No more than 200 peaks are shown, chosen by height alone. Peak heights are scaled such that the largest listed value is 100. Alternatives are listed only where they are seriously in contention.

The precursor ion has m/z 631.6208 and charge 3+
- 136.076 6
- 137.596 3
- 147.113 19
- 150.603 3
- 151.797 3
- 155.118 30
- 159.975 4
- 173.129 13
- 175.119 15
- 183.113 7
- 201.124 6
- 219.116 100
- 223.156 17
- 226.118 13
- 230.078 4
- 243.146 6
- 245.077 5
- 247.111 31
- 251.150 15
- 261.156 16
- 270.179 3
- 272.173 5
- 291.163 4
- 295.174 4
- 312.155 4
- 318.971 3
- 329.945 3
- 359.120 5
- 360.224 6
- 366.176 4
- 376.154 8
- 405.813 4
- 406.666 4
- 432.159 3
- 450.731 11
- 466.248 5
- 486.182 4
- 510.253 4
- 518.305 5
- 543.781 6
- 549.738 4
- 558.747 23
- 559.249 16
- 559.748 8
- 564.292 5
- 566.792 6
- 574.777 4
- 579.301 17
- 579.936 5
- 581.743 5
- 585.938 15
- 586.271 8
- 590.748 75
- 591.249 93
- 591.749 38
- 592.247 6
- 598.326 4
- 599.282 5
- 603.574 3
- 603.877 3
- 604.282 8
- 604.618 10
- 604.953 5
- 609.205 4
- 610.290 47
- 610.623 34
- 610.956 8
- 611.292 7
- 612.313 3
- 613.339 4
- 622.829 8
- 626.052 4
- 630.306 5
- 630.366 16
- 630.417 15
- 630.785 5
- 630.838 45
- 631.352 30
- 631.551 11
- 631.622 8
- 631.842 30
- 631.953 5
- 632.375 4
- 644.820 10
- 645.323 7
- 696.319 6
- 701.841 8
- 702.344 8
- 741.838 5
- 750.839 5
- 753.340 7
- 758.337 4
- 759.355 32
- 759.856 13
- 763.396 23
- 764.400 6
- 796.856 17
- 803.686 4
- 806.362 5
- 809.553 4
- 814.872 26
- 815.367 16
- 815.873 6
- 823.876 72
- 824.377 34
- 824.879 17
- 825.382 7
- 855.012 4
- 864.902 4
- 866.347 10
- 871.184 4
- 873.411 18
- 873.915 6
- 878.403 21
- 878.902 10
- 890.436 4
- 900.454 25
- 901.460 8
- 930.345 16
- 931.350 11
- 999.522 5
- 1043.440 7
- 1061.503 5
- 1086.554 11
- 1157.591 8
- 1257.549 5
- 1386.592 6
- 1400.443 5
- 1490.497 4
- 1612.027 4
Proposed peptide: M(ox)VEDNMASVHSTSQVNK (near certain, 99%)
Chemical formula: C75H125N23O30S2
Calculated mass: 1891.8404 Da
Precursor mass error: +0.1 ppm
Bonds covered: 13 of 16
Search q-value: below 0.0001
Residues the ladder does not order: S11-Q14
Explained peaks:
m/z 147.113: y1
m/z 183.113: b2-CH4SO
m/z 219.116: a2
m/z 243.146: y2-H2O
m/z 247.111: b2
m/z 261.156: y2
m/z 312.155: b3-CH4SO
m/z 359.120: int(EDN)
m/z 360.224: y3
m/z 376.154: b3
m/z 450.731: y8^2+
m/z 543.781: y10^2+
m/z 579.301: y11^2+
m/z 610.290: prec-CH4SO^3+
m/z 610.623: prec-CH4SO^3+ isotope
m/z 610.956: prec-CH4SO^3+ 2nd isotope
m/z 611.292: prec-CH4SO^3+ 3rd isotope
m/z 631.622: prec^3+
m/z 631.953: prec^3+ isotope
m/z 644.820: y12^2+
m/z 645.323: y12^2+ isotope
m/z 701.841: y13^2+
m/z 702.344: y13^2+ isotope
m/z 750.839: y14-NH3^2+
m/z 759.355: y14^2+
m/z 759.856: y14^2+ isotope
m/z 763.396: y7
m/z 764.400: y7 isotope
m/z 814.872: y15-H2O^2+
m/z 823.876: y15^2+
m/z 824.377: y15^2+ isotope
m/z 824.879: y15^2+ 2nd isotope
m/z 825.382: y15^2+ 3rd isotope
m/z 864.902: y16-NH3^2+
m/z 873.411: y16^2+
m/z 873.915: y16^2+ isotope
m/z 900.454: y8
m/z 901.460: y8 isotope
m/z 999.522: y9
m/z 1086.554: y10
m/z 1157.591: y11

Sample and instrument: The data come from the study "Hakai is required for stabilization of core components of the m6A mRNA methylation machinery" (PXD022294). organism=Drosophila melanogaster. S2R+ cells depleted by dsRNA over 6 days, MG132 for 6 h before RIPA lysis; SILAC heavy/light lysates mixed 1:1, in-gel trypsin digestion, C18 StageTips; LC-MS/MS on Q Exactive Plus, MaxQuant quantification. Sample details: strain: S2R+; material: cells; genotype: control knockdown (lacZ dsRNA). The sample was digested using trypsin. Instrument used: Q Exactive Plus. Fragmentation used: HCD.